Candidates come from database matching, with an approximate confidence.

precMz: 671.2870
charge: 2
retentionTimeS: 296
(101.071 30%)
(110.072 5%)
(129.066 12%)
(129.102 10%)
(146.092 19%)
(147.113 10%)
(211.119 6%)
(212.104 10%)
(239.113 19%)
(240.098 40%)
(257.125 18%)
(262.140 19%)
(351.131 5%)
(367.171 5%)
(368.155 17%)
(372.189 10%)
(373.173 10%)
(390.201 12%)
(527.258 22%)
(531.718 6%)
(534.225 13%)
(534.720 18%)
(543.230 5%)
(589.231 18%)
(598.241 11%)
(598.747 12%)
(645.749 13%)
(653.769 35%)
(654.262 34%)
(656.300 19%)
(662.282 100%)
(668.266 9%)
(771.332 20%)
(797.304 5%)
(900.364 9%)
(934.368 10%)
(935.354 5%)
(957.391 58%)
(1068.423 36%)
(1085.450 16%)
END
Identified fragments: 147.11 y1+ | 262.14 y2+ | 390.20 y3+ | 527.26 y4+ | 656.30 y5+ | 771.33 y6+ | 900.36 y7+ | 957.39 y8+ | 1085.45 y9+ | 543.23 y9++ | 257.13 b2+ | 598.24 b10++ | 129.10 y1-H2O+ | 372.19 y3-H2O+ | 373.17 y3-NH3+ | 1068.42 y9-NH3+ | 534.23 y9-H2O++ | 534.72 y9-NH3++ | 598.75 y10-NH3++ | 239.11 b2-H2O+ | 240.10 b2-NH3+ | 367.17 b3-H2O+ | 368.16 b3-NH3+ | 668.27 b6-H2O+ | 797.30 b7-H2O+ | 934.37 b8-H2O+ | 935.35 b8-NH3+ | 531.72 b9-H2O++ | 589.23 b10-H2O++ | 101.07 a1+ | 662.28 prec-H2O++ | 110.07 immonium H
Suggested sequence: QQQGEDEHQDK
Confidence: confident, 99%
Chemical formula: C52H80N18O24; Monoisotopic mass: 1340.5593 Da; Precursor mass error: +0.1 ppm; Intensity explained: 82%; Bonds covered: 9 of 10; Species: Homo sapiens; Precursor neutral mass: 1340.559 Da; Order not shown by the fragments: none

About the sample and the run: The biological source of the sample is Homo sapiens. The study asks whether peptides from dietary cow's milk proteins pass into human breast milk. Breast milk from mothers drinking a cup of bovine milk daily was compared, in blinded assays, with milk from mothers on a strict dairy-free diet, using LC-MS/MS peptide identification alongside Western blot and ELISA. Sample conditions: material: breast milk. Peptide fragmentation: HCD.